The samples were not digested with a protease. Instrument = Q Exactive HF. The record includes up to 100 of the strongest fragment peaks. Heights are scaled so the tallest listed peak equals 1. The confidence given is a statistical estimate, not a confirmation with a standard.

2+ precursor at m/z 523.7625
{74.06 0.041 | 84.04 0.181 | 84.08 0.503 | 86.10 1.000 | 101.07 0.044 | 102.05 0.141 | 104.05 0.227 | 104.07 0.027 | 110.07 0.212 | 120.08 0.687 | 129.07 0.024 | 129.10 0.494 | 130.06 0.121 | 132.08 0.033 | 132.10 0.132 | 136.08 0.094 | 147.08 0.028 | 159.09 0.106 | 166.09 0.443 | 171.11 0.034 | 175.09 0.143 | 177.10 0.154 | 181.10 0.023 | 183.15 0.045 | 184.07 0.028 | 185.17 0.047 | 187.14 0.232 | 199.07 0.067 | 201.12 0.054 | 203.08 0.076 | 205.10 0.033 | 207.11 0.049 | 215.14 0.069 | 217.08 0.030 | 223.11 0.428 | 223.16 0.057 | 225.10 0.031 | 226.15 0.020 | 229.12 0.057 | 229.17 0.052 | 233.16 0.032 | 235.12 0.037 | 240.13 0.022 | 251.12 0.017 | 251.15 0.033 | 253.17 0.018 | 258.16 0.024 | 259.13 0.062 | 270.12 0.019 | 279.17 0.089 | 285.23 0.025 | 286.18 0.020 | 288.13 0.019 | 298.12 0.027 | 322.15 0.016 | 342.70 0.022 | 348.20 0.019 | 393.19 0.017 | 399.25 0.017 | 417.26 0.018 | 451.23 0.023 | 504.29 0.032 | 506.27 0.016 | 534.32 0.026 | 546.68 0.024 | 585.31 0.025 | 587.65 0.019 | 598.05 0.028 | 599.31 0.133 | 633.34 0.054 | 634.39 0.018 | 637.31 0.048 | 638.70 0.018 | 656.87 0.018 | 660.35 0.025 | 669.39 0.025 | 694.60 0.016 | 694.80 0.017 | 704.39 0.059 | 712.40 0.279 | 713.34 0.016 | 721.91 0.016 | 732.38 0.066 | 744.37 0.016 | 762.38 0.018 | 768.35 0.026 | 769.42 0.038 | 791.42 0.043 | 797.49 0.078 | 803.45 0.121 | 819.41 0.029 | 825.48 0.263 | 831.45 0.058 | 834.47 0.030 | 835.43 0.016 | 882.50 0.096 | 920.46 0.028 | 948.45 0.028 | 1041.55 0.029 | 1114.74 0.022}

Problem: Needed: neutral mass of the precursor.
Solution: 1045.510 Da, calculated as (m/z − 1.00728) × 2.

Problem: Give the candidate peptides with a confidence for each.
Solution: MASPHIMFL
P(correct): 95%

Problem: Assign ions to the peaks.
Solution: 86.10: L/I immonium, 120.08: F immonium, 104.05: M immonium, 110.07: H immonium, 175.09: a2, 132.10: y1, 279.17: y2, 203.08: b2, 637.31: b6, 768.35: b7, 660.35: y5, 348.20: int. PHI, 393.19: int. ASPH, 322.15: int. SPH

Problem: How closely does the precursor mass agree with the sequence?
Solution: Theoretical m/z 523.7617; mass error +1.5 ppm.